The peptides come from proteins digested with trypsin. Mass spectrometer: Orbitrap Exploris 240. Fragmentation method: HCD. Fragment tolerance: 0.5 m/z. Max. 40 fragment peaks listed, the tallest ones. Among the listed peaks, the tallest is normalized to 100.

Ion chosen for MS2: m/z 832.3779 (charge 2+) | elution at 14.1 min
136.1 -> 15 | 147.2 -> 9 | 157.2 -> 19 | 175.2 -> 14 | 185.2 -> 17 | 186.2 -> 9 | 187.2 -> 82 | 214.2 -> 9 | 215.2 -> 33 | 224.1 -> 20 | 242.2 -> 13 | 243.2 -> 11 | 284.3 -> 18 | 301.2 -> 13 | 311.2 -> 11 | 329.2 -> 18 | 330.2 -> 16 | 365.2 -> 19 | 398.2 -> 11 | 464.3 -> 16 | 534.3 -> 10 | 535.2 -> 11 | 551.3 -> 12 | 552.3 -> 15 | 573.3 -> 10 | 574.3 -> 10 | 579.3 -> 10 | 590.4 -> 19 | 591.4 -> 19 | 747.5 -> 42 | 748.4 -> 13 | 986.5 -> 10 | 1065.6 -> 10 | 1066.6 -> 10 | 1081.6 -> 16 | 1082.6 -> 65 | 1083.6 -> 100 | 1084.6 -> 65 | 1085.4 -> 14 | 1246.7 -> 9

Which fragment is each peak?
y1 = 147.2, a2 = 187.2, b2 = 215.2, y3 = 365.2, y4 = 464.3, y5 = 579.3, y7 = 747.5, y7 13C = 748.4, a9 = 986.5

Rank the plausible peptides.
TLESENNEPADVSMK (99%)

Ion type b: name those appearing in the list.
b2.